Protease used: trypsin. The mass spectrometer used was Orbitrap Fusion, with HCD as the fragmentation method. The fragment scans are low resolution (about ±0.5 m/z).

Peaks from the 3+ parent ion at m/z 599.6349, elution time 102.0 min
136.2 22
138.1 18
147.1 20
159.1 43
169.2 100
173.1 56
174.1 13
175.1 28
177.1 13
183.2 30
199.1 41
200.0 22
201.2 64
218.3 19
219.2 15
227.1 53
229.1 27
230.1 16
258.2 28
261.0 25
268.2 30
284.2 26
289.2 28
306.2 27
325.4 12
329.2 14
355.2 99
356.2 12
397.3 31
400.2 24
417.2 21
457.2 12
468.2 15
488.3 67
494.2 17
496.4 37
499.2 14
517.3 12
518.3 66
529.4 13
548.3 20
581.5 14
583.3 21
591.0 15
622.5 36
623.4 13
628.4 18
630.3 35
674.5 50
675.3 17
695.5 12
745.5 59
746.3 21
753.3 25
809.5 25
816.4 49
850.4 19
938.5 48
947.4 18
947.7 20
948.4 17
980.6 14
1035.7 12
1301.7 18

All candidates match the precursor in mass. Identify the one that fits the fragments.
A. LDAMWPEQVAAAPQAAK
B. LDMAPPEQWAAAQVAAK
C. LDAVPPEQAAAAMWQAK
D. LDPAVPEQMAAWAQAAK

Option D: LDPAVPEQMAAWAQAAK. For the b and y ions, the match counts are 6 for A, 5 for B, 8 for C and 14 for D.

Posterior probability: 0.99
Matched peaks: 147.1: y1 | 159.1: imm. W | 201.2: a2 | 218.3: y2 | 229.1: b2 | 289.2: y3 | 397.3: b4 | 400.2: y4-NH3 or y8-NH3 2+ | 417.2: y4 | 488.3: y5 | 496.4: b5 | 674.5: y6 | 745.5: y7 | 746.3: y7 isotope | 816.4: y8 | 850.4: b8 | 947.4: y9 | 1301.7: y12